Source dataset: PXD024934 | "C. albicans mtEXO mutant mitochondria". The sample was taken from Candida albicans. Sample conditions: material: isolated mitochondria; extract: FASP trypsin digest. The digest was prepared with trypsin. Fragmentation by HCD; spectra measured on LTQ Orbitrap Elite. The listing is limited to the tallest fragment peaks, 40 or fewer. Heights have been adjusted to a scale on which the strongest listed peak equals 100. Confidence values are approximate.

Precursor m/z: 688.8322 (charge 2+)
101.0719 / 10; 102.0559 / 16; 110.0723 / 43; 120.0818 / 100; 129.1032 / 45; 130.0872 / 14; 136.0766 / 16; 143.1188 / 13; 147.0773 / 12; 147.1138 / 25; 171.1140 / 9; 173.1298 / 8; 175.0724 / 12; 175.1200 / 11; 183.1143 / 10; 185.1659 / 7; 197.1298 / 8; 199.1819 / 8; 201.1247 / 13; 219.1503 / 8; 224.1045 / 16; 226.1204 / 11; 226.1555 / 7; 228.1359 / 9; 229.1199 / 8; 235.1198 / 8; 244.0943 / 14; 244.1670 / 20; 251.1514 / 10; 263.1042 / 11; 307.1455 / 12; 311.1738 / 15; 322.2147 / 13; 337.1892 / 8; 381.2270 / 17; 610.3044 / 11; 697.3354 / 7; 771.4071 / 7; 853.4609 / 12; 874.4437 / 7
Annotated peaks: 147.1138 y1 | 244.1670 y2 | 853.4609 y7 | 175.0724 b2 | 129.1032 y1-H2O | 130.0872 y1-NH3 | 226.1555 y2-H2O | 147.0773 a2 | 110.0723 imm. H | 120.0818 imm. F
Best match: SSFDSPFDHLPK 0.90
Modified residues: none | Chemical formula: C63H89N15O20 | Monoisotopic mass: 1375.6408 Da | Precursor mass error: +6.5 ppm | Backbone bonds with an ion: 4 of 11 | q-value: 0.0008 | Protein: Thioesterase domain-containing protein (CAALFM_C504770WA, Q5AK57)